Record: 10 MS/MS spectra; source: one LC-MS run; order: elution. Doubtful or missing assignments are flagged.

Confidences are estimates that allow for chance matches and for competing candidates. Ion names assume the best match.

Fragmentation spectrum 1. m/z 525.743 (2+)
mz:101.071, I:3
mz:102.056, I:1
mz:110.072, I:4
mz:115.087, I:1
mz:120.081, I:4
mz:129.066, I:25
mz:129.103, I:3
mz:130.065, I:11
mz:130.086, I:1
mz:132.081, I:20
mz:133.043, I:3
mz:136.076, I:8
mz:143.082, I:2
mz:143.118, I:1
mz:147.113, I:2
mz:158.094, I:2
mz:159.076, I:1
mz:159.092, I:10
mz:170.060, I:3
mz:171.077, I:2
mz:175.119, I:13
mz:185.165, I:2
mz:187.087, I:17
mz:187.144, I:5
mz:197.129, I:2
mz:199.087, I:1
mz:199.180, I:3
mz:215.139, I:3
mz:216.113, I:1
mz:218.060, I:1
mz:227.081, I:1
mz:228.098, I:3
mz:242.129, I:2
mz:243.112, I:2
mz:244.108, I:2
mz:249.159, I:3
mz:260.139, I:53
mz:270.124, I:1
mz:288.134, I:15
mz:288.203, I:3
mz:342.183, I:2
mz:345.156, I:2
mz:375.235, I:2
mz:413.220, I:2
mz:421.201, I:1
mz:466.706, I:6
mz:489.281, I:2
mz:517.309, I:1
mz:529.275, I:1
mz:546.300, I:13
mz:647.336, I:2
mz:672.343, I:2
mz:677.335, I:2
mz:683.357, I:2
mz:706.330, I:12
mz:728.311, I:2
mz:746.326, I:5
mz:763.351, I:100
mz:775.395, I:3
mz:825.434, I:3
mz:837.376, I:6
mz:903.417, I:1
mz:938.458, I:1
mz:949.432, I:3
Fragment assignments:
175.119: y1+ +R
288.203: y2+ +L
375.235: y3+ +S
489.281: y4+ +N
546.300: y5+ +G
706.330: y6+ +C[Carbamidomethyl]
763.351: y7+ +G
949.432: y8+ +W
288.134: b2+ +TW
345.156: b3+ +G
158.094: y1-NH3+
529.275: y5-NH3+
746.326: y7-NH3+
466.706: y8-NH3++
270.124: b2-H2O+
260.139: a2+
216.113: internal WG-CO
218.060: internal GC[Carbamidomethyl]
244.108: internal WG
133.043: immonium C(cam)
159.092: immonium W
Leading candidate: TWGC[Carbamidomethyl]GNSLR
Confidence in the match: firm, 99%

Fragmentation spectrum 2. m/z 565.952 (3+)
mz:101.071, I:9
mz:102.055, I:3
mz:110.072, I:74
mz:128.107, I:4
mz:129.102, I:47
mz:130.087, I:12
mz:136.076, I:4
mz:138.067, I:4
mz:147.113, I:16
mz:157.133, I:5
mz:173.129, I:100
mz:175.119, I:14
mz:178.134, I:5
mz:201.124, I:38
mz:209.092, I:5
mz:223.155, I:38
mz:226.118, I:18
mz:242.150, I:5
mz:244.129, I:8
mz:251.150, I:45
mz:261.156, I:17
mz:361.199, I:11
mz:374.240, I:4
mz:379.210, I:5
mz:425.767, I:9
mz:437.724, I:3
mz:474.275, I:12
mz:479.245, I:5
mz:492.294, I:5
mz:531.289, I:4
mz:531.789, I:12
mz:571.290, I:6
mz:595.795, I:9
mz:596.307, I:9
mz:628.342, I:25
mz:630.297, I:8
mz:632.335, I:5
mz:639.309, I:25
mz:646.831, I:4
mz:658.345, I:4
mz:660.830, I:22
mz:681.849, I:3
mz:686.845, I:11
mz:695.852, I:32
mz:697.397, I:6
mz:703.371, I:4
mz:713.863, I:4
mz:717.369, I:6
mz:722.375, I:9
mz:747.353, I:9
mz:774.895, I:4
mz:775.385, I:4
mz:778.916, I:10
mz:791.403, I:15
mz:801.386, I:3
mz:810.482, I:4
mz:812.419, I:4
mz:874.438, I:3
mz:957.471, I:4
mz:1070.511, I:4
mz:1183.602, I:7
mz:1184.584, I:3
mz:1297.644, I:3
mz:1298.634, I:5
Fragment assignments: no assignments
Leading candidate: unknown

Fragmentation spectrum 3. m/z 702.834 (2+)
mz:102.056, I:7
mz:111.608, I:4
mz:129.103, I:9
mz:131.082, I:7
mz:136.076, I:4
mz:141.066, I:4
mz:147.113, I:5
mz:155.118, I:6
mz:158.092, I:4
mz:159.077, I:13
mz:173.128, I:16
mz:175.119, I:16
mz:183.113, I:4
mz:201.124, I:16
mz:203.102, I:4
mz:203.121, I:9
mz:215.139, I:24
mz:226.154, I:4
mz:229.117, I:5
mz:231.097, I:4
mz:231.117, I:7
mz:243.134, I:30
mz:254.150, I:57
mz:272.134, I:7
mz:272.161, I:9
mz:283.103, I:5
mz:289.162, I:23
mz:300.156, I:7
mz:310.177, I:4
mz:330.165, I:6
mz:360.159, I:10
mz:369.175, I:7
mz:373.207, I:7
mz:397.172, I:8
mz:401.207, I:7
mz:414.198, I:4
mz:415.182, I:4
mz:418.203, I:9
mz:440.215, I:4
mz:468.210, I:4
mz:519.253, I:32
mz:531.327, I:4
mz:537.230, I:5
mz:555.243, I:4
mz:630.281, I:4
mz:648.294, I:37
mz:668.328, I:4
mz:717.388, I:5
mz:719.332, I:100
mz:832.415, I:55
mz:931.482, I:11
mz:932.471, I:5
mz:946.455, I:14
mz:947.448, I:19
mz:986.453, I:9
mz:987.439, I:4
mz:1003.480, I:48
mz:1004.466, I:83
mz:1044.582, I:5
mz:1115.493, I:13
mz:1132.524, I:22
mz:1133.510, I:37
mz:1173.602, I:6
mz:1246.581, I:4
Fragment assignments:
175.119: y1+ +R
289.162: y2+ +N
418.203: y3+ +E
519.253: y4+ +T
648.294: y5+ +E
719.332: y6+ +A
832.415: y7+ +L
947.448: y8+ +N[Deamidated]
1004.466: y9+ +G
1133.510: y10+ +E
1246.581: y11+ +L
159.077: b2+ +AS
272.161: b3+ +L
401.207: b4+ +E
158.092: y1-NH3+
272.134: y2-NH3+
630.281: y5-H2O+
986.453: y9-H2O+
987.439: y9-NH3+
1115.493: y10-H2O+
141.066: b2-H2O+
254.150: b3-H2O+
440.215: b5-H2O+
555.243: b6-H2O+
668.328: b7-H2O+
131.082: a2+
373.207: a4+
173.128: internal SL-CO
183.113: internal SL-H2O
201.124: internal SL
203.102: internal ET-CO
215.139: internal LE-CO
229.117: internal N[Deamidated]L
231.097: internal ET
243.134: internal LE
300.156: internal LEG
330.165: internal SLE
415.182: internal LEGN[Deamidated]
102.056: immonium E
Leading candidate: ASLEGN[Deamidated]LAETENR
Confidence in the match: firm, 99%

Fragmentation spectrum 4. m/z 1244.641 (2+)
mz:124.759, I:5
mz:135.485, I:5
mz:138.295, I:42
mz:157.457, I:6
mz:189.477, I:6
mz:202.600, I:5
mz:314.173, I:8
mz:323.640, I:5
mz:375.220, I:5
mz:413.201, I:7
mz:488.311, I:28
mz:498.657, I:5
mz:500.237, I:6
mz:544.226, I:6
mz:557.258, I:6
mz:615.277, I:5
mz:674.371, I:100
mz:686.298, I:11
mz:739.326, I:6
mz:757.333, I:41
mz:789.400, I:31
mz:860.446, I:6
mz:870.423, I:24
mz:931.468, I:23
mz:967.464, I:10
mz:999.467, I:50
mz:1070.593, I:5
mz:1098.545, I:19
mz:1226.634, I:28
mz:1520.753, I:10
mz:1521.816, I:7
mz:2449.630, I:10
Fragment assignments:
375.220: y3+ +IDK
870.423: y7+
999.467: y8+ +E
500.237: b4+
Leading candidate: QEELKIVHMHLKEHQETIDK isolated at M+3
Confidence in the match: tentative, 50%

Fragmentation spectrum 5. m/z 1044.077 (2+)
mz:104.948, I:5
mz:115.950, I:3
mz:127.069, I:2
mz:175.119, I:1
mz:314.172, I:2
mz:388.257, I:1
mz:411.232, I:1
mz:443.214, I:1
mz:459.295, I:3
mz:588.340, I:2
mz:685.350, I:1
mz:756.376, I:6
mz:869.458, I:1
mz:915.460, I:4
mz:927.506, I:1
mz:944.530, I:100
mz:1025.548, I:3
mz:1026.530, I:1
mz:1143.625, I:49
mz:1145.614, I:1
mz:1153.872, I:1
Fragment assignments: no assignments
Leading candidate: unknown

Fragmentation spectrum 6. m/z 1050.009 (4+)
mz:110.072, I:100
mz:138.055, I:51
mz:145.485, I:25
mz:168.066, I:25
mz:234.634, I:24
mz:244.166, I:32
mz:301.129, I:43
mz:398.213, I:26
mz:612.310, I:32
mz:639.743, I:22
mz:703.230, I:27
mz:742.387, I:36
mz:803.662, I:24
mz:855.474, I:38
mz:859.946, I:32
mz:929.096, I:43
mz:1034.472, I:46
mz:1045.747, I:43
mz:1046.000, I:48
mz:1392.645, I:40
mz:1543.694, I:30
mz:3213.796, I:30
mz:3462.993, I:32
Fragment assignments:
398.213: y3+ +HNK
612.310: y5+ +VN[Deamidated]
1392.645: y24++
1034.472: y27+++ +PGY
301.129: b2+ +HY
742.387: b6+
855.474: b7+ +I
1045.747: parent-NH3++++
110.072: immonium H
1046.000: parent-NH3++++ isotope
Leading candidate: HYQTLVIQLPGYPQHQTVTTTEITHHGTC[Carbamidomethyl]QDVN[Deamidated]HNK
Confidence in the match: tentative, 55%

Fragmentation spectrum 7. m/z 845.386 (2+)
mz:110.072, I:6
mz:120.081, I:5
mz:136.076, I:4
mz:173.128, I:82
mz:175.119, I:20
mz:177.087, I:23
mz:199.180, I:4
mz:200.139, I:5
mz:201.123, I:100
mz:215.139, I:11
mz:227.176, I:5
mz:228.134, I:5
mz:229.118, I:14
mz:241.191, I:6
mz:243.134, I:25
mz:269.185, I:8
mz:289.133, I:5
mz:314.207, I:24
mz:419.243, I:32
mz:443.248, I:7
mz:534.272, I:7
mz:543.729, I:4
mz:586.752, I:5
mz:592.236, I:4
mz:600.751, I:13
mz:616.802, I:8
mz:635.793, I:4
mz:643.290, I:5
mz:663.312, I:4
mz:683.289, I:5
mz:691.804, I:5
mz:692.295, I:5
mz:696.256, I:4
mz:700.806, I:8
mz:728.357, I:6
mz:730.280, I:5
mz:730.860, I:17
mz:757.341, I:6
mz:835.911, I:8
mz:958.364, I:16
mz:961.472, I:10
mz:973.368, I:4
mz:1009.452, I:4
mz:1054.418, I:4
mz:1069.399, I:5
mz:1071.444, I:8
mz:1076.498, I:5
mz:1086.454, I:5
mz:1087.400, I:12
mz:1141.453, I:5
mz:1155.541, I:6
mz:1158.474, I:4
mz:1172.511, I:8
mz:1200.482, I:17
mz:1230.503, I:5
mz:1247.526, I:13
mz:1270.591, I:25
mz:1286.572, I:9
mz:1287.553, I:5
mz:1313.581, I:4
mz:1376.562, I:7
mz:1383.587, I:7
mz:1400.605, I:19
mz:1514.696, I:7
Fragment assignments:
177.087: y2+ +SA
1247.526: y11+
1376.562: y12+ +E
201.123: b2+ +SL
314.207: b3+ +L
443.248: b4+ +E
1009.452: b9+
1172.511: b10+ +Y
1286.572: b11+ +N
1400.605: b12+ +N
700.806: b12++
757.341: b13++ +L
663.312: y6-H2O+
586.752: y10-H2O++
1230.503: y11-NH3+
1383.587: b12-NH3+
691.804: b12-H2O++
692.295: b12-NH3++
173.128: a2+
199.180: internal LL-CO
200.139: internal NL-CO
215.139: internal LE-CO
227.176: internal LL
228.134: internal NL
243.134: internal LE
110.072: immonium H
136.076: immonium Y
Leading candidate: SLLEGQEDHYNNLSA
Confidence in the match: firm, 99%

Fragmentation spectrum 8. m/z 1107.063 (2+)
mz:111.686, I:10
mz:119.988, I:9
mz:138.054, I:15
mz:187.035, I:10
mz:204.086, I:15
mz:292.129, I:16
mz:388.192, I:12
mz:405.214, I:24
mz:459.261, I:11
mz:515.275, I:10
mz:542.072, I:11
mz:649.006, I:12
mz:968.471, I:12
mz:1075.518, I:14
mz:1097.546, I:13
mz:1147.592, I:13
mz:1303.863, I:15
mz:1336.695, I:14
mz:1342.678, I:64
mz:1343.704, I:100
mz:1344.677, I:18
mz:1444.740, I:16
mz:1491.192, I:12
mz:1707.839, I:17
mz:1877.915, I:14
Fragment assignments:
1343.704: y11+
1444.740: y12+ +T
1877.915: b15+
Leading candidate: HDSRRNTLEWC[Carbamidomethyl]LPVIDAK isolated at M+3
Confidence in the match: tentative, 40%

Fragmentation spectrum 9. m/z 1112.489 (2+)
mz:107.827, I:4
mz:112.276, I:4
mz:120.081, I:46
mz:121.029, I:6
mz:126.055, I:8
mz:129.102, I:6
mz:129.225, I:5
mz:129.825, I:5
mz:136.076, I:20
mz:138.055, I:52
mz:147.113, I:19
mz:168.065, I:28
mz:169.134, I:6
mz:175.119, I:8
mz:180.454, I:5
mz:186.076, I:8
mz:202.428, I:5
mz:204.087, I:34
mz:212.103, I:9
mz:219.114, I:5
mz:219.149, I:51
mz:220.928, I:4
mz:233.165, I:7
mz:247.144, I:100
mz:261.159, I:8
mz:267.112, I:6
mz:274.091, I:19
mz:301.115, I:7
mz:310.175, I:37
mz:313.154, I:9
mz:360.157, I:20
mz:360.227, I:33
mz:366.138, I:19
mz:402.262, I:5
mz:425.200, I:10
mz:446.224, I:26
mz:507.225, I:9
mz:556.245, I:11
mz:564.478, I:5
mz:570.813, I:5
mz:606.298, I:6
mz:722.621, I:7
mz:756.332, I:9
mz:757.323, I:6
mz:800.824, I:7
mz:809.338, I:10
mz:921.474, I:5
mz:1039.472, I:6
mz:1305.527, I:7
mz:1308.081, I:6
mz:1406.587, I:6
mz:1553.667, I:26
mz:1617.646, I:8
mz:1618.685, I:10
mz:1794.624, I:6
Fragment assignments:
147.113: y1+ +K
310.175: y2+ +Y
425.200: y3+ +D
556.245: y4+ +M
756.332: y6+ +AE
1305.527: y11+
1406.587: y12+ +T
1617.646: y14+ +PN
809.338: y14++
247.144: b2+ +VF
360.227: b3+ +L
606.298: b5+ +MD
129.102: y1-H2O+
1039.472: y9-CH4SO+
1553.667: y14-CH4SO+
800.824: y14-NH3++
219.149: a2+
212.103: internal PN
233.165: internal FL-CO
261.159: internal FL
360.157: internal LMD
507.225: internal FLMD
120.081: immonium F
136.076: immonium Y
Leading candidate: VFLMDPNTSDM[Oxidation]SLAEMDYK isolated at M+1
Confidence in the match: firm, 98%

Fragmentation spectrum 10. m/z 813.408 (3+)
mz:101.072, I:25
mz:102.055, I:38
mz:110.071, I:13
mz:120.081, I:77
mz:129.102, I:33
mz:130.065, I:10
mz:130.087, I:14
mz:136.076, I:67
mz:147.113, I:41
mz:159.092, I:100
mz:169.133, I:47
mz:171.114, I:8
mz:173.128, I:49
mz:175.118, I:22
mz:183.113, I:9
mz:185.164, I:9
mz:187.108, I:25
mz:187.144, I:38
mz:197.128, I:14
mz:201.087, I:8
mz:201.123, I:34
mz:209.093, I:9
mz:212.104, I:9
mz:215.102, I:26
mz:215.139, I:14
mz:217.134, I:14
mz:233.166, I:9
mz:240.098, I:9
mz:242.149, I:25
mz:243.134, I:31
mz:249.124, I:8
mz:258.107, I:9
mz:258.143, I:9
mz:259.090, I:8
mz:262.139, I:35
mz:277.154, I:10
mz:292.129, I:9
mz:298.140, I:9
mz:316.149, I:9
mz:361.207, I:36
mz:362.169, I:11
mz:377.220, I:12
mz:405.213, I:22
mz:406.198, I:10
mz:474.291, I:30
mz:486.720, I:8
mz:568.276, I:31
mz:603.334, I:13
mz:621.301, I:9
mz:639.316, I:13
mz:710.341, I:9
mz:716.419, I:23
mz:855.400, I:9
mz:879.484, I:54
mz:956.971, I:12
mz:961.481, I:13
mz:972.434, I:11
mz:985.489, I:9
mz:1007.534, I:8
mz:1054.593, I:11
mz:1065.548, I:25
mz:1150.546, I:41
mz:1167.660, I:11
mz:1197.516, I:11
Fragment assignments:
147.113: y1+ +K
262.139: y2+ +D
361.207: y3+ +V
474.291: y4+ +I
603.334: y5+ +E
716.419: y6+ +L
879.484: y7+ +Y
985.489: b10+
129.102: y1-H2O+
130.087: y1-NH3+
209.093: b2-H2O+
405.213: b4-H2O+
568.276: b5-H2O+
639.316: b6-H2O+
102.055: a1+
169.133: internal PV-CO
173.128: internal SL-CO
183.113: internal SL-H2O
187.108: internal VD-CO
197.128: internal PV
201.123: internal SL
215.102: internal VD
215.139: internal LE-CO
240.098: internal EQ-H2O
243.134: internal LE
258.107: internal EQ
258.143: internal GSL
259.090: internal EE
277.154: internal YL
406.198: internal YLE
101.072: immonium Q
136.076: immonium Y
159.092: immonium W
Leading candidate: EPPVYAAGSLEEQWYLEIVDK isolated at M+2
Confidence in the match: good, 90%

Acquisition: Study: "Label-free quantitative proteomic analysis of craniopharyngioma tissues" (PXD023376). Origin (species): Homo sapiens. Frozen tumor tissue digested with trypsin; label-free nanoLC-MS/MS on Ultimate 3000 RSLC with EASY-Spray C18 50 cm column coupled to Q Exactive Plus, data-dependent top-15 HCD acquisition. Sample conditions: material: tumor tissue; clinical group: adamantinomatous craniopharyngioma. The protein sample was treated with trypsin for digestion. Data were collected with HCD fragmentation on Q Exactive Plus.